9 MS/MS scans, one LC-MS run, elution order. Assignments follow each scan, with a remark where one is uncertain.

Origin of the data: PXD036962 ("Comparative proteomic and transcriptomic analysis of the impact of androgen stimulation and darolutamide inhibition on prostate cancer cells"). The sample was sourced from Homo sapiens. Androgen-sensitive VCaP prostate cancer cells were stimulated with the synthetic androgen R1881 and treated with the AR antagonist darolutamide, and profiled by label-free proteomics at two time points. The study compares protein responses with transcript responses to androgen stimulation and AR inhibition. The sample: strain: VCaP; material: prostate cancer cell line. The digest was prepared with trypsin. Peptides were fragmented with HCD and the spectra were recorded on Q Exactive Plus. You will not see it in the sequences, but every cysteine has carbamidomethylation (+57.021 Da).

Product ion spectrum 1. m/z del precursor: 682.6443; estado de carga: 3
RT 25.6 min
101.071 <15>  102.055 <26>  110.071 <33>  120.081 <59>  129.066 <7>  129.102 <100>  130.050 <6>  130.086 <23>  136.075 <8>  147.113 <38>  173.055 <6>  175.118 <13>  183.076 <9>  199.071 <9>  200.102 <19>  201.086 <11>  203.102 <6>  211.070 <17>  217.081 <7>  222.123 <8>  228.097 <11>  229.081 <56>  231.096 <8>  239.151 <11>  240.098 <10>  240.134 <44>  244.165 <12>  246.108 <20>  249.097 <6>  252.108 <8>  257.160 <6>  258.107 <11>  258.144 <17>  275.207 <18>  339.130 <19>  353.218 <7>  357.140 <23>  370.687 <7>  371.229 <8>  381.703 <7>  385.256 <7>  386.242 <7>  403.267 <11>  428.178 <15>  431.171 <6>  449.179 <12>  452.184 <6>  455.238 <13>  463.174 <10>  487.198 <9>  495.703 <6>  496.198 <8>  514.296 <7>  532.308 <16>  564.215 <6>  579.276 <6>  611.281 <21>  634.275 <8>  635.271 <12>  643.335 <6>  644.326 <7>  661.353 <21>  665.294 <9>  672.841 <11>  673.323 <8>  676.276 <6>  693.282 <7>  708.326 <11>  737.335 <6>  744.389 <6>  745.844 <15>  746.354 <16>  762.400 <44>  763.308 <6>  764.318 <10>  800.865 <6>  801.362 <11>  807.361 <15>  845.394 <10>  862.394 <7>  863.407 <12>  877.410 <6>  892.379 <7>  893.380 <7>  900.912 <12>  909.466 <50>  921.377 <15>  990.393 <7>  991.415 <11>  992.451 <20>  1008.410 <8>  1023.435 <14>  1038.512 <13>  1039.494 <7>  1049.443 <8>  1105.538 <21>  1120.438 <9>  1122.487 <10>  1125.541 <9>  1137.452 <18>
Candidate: [Formyl]-EAQAQHNNSEFTEEQKK
Probability correct: 90%
Precursor neutral mass: 2044.911 Da | Residues whose order the peaks leave open: E1-A2, H6-N8
Peak assignments: 101.071 [immonium Q], 102.055 [immonium E], 110.071 [immonium H], 120.081 [immonium F], 129.102 [y1-H2O], 130.050 [a1], 130.086 [y1-NH3], 147.113 [y1], 199.071 [int. SE-H2O], 200.102 [int. AQ], 201.086 [a2], 203.102 [int. TE-CO], 211.070 [b2-H2O], 217.081 [int. SE], 229.081 [b2], 231.096 [int. TE], 240.098 [int. EQ-H2O], 252.108 [int. HN], 257.160 [int. QK], 258.107 [int. EQ], 258.144 [y4-NH3++], 275.207 [y2], 339.130 [b3-H2O], 357.140 [b3], 381.703 [y6++], 385.256 [y3-H2O], 386.242 [y3-NH3], 403.267 [y3], 428.178 [b4], 452.184 [b8-H2O++], 455.238 [y7++], 495.703 [b9-H2O++], 496.198 [b9-NH3++], 514.296 [y4-H2O], 532.308 [y4], 643.335 [y5-H2O], 644.326 [y5-NH3], 661.353 [y5], 737.335 [y12-NH3++], 744.389 [y6-H2O], 745.844 [y12++], 762.400 [y6], 800.865 [y13-H2O++], 801.362 [y13-NH3++], 845.394 [y14++], 893.380 [a8], 900.912 [y15-NH3++], 909.466 [y7], 921.377 [b8], 990.393 [b9-H2O], 1008.410 [b9], 1038.512 [y8], 1120.438 [b10-NH3], 1125.541 [y9], 1137.452 [b10]

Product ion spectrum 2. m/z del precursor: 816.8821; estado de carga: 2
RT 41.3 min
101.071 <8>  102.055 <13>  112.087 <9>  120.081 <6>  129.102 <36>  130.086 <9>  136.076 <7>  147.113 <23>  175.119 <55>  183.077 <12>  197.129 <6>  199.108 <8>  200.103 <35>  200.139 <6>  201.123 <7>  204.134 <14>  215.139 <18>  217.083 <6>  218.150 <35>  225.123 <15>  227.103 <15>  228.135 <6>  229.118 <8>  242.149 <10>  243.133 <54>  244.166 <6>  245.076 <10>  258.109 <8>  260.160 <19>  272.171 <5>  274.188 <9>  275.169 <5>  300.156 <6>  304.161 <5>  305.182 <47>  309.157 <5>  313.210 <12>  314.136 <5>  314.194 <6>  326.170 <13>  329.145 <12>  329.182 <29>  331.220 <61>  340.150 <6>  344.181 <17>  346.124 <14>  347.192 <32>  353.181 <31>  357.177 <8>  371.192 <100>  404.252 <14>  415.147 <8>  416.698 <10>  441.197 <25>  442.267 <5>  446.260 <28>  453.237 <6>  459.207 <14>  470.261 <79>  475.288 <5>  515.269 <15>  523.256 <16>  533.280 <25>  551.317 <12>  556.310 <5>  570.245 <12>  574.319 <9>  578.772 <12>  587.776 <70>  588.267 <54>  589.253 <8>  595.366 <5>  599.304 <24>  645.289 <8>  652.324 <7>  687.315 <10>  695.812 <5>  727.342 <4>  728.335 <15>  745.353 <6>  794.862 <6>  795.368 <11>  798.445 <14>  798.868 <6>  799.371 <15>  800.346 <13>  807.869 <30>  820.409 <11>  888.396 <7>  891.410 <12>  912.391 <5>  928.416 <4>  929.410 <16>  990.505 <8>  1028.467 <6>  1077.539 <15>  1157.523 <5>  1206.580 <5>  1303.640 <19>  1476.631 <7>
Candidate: no confident match
Precursor neutral mass: 1631.750 Da

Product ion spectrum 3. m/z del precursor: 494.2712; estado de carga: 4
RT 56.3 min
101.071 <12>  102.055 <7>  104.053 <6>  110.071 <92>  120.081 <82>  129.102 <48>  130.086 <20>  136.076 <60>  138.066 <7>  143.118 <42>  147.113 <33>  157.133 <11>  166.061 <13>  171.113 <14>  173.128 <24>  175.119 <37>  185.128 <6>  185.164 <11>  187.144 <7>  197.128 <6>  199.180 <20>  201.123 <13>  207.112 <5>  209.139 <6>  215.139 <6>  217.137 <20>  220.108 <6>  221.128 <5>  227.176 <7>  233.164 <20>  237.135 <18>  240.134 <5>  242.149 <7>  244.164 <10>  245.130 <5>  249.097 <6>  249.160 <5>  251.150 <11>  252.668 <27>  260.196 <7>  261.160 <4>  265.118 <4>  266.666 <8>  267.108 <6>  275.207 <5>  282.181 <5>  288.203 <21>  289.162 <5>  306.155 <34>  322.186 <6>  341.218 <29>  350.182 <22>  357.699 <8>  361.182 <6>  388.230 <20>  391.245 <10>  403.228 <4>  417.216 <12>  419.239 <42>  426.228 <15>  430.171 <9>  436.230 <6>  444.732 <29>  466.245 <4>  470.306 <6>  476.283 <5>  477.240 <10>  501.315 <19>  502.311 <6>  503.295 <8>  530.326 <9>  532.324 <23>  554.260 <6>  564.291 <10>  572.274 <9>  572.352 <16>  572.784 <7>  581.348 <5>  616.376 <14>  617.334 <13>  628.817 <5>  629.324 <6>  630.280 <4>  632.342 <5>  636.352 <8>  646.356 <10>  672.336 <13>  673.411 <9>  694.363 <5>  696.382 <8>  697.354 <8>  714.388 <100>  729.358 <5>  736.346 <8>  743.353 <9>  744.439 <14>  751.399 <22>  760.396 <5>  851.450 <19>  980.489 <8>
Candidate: PAHLIVSLYEHPSINQR
Probability correct: 99%
Precursor neutral mass: 1973.056 Da | Residues whose order the peaks leave open: P1-H3, S13-I14, N15-Q16
Peak assignments: 101.071 [immonium Q], 102.055 [immonium E], 110.071 [immonium H], 136.076 [immonium Y], 175.119 [y1], 266.666 [b5++], 306.155 [b3], 322.186 [int. AHL], 357.699 [y6++], 391.245 [a4], 417.216 [y3], 419.239 [b4], 426.228 [y7++], 430.171 [int. YEH], 532.324 [b5], 572.274 [y9++], 617.334 [y5], 628.817 [y10++], 629.324 [y10++ 13C], 672.336 [y11++], 696.382 [y6-H2O], 697.354 [y6-NH3], 714.388 [y6], 851.450 [y7], 980.489 [y8]

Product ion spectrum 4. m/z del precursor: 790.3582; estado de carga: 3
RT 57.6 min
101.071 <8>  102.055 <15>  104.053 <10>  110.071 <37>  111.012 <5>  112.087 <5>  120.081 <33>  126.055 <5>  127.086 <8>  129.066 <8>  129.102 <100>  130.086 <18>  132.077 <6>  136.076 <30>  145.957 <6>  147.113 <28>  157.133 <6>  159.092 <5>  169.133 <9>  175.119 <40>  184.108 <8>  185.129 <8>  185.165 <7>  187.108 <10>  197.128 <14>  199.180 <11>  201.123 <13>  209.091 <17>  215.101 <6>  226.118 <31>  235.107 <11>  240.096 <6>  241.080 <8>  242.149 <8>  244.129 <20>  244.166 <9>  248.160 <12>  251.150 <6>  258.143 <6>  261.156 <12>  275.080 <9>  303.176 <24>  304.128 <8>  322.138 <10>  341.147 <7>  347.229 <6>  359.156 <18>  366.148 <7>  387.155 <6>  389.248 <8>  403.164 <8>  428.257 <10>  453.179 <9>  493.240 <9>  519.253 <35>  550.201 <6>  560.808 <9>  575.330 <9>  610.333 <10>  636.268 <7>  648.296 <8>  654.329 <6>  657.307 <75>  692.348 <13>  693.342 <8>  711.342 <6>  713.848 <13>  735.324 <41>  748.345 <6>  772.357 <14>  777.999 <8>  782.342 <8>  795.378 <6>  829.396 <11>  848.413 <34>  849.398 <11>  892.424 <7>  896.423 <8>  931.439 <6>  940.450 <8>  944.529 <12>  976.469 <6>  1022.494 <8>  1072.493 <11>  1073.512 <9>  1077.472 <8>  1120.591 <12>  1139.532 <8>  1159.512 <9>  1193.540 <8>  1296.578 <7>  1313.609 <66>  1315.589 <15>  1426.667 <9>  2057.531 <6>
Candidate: DKDMSSFMLPGSSHITDSEQR with an M+1 precursor
Probability correct: 99%
Precursor neutral mass: 2368.053 Da (M+1 peak) | Residues whose order the peaks leave open: D1-K2, M4-S5, S6-M8, P10-G11, T16-D17, S18-E19
Peak assignments: 101.071 [immonium Q], 102.055 [immonium E], 104.053 [immonium M], 110.071 [immonium H], 112.087 [immonium R-NH3], 120.081 [immonium F], 175.119 [y1], 226.118 [b2-H2O], 235.107 [int. SF], 244.129 [b2], 251.150 [int. HI], 303.176 [y2], 304.128 [int. SSF-H2O], 322.138 [int. SSF], 341.147 [b3-H2O], 359.156 [b3], 366.148 [int. SFM], 453.179 [int. MSSF], 493.240 [y8++], 519.253 [y4], 648.296 [y12-H2O++], 657.307 [y12++], 713.848 [y13++], 735.324 [y6], 848.413 [y7], 896.423 [y16++], 931.439 [y17-NH3++], 1072.493 [y9], 1159.512 [y10], 1296.578 [b12], 1313.609 [y12], 1426.667 [y13]

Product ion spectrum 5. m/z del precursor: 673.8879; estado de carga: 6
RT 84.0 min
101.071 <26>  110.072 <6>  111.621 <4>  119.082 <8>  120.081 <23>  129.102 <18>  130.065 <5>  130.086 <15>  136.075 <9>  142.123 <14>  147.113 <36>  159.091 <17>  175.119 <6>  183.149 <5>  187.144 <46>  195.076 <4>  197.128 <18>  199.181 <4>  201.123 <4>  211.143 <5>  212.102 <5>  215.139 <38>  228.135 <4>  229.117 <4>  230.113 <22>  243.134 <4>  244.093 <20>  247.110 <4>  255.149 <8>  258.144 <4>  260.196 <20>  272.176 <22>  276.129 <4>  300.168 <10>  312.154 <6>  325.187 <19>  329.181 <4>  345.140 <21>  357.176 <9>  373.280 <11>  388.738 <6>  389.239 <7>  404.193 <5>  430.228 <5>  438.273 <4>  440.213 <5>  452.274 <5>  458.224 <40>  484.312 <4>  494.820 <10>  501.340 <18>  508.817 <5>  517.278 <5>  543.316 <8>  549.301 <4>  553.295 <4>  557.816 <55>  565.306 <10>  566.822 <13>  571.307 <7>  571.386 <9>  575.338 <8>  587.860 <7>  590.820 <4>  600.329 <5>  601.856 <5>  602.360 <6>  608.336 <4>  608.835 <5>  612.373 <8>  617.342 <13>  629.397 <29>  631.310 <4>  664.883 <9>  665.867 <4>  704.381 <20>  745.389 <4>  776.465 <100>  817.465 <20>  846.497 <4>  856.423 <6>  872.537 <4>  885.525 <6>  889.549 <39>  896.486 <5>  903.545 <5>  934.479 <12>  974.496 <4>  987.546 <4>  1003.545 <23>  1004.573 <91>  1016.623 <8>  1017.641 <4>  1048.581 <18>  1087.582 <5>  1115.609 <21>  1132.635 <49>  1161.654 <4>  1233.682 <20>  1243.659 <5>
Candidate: TLLVSEVTRQAPNPAPVALQLWGKHQFVLSRPQDLK with an M+1 precursor
Probability correct: 50%
Next best: TLLVSEVTRQAPN[Deamidated]PAPVALQLWGKHQFVLSRPQDLK (5%)
A deamidated peptide is hard to tell from a heavier isotope of the unmodified one.
Precursor neutral mass: 4037.284 Da (M+1 peak)
Peak assignments (top candidate): 101.071 [immonium Q], 110.072 [immonium H], 120.081 [immonium F], 129.102 [y1-H2O], 130.086 [y1-NH3], 147.113 [y1], 159.091 [immonium W], 187.144 [a2], 197.128 [b2-H2O], 215.139 [b2], 260.196 [y2], 357.176 [int. QDL], 600.329 [y5], 1132.635 [y19++]

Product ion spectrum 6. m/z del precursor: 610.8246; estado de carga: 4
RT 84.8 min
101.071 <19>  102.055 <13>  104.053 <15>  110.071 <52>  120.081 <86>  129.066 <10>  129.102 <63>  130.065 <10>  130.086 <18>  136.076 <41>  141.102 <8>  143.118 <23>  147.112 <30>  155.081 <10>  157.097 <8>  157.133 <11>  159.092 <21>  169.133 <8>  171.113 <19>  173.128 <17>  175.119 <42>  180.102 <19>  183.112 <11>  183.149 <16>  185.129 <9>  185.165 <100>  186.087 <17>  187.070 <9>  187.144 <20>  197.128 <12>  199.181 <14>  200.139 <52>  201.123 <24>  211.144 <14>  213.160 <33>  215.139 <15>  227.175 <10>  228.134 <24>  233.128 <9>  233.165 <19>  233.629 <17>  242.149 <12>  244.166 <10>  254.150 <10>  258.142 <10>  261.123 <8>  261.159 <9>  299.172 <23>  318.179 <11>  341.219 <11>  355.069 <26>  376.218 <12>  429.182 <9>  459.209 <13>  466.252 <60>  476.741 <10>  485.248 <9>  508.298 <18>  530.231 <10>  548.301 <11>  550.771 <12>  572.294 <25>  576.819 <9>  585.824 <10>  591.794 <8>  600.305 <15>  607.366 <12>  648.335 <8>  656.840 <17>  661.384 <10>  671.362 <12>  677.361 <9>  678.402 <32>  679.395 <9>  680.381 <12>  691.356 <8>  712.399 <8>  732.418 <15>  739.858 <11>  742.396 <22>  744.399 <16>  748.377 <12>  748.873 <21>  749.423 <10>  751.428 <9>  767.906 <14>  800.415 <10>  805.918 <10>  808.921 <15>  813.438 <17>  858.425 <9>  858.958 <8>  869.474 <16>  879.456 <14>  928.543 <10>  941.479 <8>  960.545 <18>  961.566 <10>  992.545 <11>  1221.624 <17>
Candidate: QINHPELHMVLSNLAAVLM[Oxidation]HR with an M+1 precursor
Probability correct: 95%
Precursor neutral mass: 2439.269 Da (M+1 peak) | Residues whose order the peaks leave open: Q1-I2, N3-H8, S12-L14, M19-H20
Peak assignments: 101.071 [a1], 102.055 [immonium E], 104.053 [immonium M], 110.071 [immonium H], 175.119 [y1], 242.149 [b2], 299.172 [int. NLA], 459.209 [y3], 476.741 [b8-NH3++], 485.248 [b8++], 508.298 [y4-CH4SO], 550.771 [b9++], 572.294 [y4], 591.794 [b10-NH3++], 600.305 [b10++], 607.366 [y5-CH4SO], 648.335 [b11-NH3++], 656.840 [b11++], 671.362 [y5], 678.402 [y6-CH4SO], 691.356 [b12-H2O++], 742.396 [y6], 748.377 [b13-H2O++], 748.873 [b13-NH3++], 813.438 [y7]

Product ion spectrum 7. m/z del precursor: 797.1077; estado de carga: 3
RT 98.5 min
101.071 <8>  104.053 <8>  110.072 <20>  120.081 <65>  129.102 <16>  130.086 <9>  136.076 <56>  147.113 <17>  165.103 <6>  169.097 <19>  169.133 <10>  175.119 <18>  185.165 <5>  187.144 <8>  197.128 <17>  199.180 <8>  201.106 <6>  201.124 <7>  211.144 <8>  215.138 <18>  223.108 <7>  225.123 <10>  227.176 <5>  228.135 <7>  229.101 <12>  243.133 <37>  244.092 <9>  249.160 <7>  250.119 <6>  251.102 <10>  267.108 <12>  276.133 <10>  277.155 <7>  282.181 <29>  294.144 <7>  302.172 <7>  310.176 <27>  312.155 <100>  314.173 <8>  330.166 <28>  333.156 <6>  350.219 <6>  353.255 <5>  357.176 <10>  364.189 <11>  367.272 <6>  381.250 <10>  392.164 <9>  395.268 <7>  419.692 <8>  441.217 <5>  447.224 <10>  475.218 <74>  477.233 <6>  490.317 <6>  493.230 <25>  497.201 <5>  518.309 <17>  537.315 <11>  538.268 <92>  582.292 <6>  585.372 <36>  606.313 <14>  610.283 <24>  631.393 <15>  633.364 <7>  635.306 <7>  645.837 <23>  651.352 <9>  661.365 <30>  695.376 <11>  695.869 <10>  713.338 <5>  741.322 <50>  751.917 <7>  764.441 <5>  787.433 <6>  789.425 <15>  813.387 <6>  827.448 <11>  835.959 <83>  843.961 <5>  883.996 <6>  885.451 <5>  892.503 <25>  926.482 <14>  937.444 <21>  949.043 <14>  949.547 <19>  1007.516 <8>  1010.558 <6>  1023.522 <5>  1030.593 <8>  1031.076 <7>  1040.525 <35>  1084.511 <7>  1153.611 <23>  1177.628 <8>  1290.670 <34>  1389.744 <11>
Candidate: [Formyl]-TLSYLLPAIVHINHQPFLER
Probability correct: 90%
Precursor neutral mass: 2388.301 Da | Residues whose order the peaks leave open: T1-L2, P16-E19
Peak assignments: 101.071 [immonium Q], 110.072 [immonium H], 120.081 [immonium F], 136.076 [immonium Y], 169.097 [int. PA], 175.119 [y1], 199.180 [int. LL-CO], 201.124 [int. LS], 211.144 [int. LP], 215.138 [a2], 223.108 [int. SY-CO], 225.123 [b2-H2O], 227.176 [int. LL], 228.135 [int. IN], 243.133 [b2], 249.160 [int. YL-CO], 251.102 [int. SY], 277.155 [int. YL], 282.181 [int. LPA], 302.172 [a3], 312.155 [b3-H2O], 330.166 [b3], 350.219 [int. IVH], 364.189 [int. LSY], 381.250 [int. PAIV], 395.268 [int. LLPA], 475.218 [b4-H2O], 493.230 [b4], 518.309 [int. PAIVH], 606.313 [b5], 631.393 [int. PAIVHI], 645.837 [y10++], 661.365 [y5], 695.376 [y11++], 751.917 [y12++], 787.433 [y13++], 789.425 [y6], 827.448 [y14-NH3++], 835.959 [y14++], 883.996 [y15-NH3++], 892.503 [y15++], 926.482 [y7], 949.043 [y16++], 949.547 [y16++ 13C], 1040.525 [y8], 1153.611 [y9], 1290.670 [y10], 1389.744 [y11]

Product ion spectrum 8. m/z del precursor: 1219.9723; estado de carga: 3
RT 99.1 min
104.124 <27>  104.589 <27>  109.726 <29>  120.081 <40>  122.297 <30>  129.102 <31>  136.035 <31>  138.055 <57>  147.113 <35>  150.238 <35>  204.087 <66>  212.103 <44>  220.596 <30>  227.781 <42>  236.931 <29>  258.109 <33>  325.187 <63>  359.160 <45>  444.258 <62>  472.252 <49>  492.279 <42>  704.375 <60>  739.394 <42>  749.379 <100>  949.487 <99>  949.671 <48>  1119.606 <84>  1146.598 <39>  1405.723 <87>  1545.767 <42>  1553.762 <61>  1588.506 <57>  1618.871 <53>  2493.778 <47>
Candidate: FPNLPPREDIINVLQETQFSAQGLSIEQTMLK with an M+1 precursor
Probability correct: 80%
Precursor neutral mass: 3656.895 Da (M+1 peak)
Peak assignments: 120.081 [immonium F], 129.102 [y1-H2O], 147.113 [y1], 325.187 [int. PNL], 444.258 [a4], 472.252 [b4], 492.279 [y4], 749.379 [y6], 949.487 [y8], 1119.606 [y10], 1405.723 [y13], 1618.871 [b14]

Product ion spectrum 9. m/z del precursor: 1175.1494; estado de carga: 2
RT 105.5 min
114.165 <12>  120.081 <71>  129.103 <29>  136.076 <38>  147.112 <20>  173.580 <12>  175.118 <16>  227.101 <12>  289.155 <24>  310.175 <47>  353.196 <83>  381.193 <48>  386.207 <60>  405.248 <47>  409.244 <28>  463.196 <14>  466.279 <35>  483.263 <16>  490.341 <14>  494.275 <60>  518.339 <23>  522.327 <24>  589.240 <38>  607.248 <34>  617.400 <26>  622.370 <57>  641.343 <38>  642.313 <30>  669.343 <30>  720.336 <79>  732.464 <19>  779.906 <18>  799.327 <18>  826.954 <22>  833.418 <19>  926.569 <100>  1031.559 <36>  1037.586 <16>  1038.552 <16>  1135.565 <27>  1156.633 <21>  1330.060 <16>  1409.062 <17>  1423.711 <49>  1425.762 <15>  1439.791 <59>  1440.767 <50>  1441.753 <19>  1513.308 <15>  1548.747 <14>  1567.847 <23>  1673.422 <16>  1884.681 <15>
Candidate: [Formyl]-LFPPWIKPADTEPPPLLVYK
Probability correct: 90%
Precursor neutral mass: 2348.284 Da | Residues whose order the peaks leave open: L1-F2, I6-E12, P15-L16
Peak assignments: 120.081 [immonium F], 129.103 [y1-H2O], 136.076 [immonium Y], 147.112 [y1], 289.155 [b2], 310.175 [y2], 381.193 [int. PPW], 386.207 [b3], 405.248 [int. PPPL], 409.244 [y3], 483.263 [b4], 494.275 [int. PPWI], 522.327 [y4], 617.400 [int. PPPLLV], 622.370 [int. PPWIK], 641.343 [a5], 669.343 [b5], 732.464 [y6], 926.569 [y8], 1423.711 [b12]